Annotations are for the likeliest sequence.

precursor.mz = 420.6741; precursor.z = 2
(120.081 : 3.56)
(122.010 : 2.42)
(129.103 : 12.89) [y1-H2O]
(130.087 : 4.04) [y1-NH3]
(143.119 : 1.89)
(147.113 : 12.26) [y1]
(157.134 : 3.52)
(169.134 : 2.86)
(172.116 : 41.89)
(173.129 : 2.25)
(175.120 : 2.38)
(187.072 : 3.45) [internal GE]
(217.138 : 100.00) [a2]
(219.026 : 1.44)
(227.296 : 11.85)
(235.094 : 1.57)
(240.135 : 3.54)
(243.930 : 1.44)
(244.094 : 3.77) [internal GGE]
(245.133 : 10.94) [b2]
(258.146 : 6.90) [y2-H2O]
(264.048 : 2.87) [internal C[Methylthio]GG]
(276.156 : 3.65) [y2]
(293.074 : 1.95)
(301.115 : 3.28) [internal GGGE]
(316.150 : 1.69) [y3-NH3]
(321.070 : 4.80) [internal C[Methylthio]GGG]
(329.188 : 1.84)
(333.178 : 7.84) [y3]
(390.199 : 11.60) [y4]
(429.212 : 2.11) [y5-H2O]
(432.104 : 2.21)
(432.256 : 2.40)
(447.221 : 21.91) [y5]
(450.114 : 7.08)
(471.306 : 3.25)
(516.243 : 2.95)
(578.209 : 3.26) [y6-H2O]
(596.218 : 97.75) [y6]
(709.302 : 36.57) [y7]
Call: MLC[Methylthio]GGGEK [firm]
Formula: C32H57N9O11S3 | Monoisotopic mass: 839.3340 Da | Error: -0.4 ppm | Matched intensity: 77% | Backbone bonds with an ion: 7 of 7 | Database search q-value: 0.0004 | Observed mass: 839.334 Da | Order taken from the database: none

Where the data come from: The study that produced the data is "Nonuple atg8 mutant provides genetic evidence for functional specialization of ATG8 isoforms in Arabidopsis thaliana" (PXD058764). Sample species: Arabidopsis thaliana. Recorded for this sample: strain: Col-0; material: seedlings, 7-day-old; extract: streptavidin pull-down of biotinylated proteins, on-bead trypsin digest. Peptides were generated by digestion with trypsin. Instrument: Orbitrap Exploris 480 (fragmentation by HCD).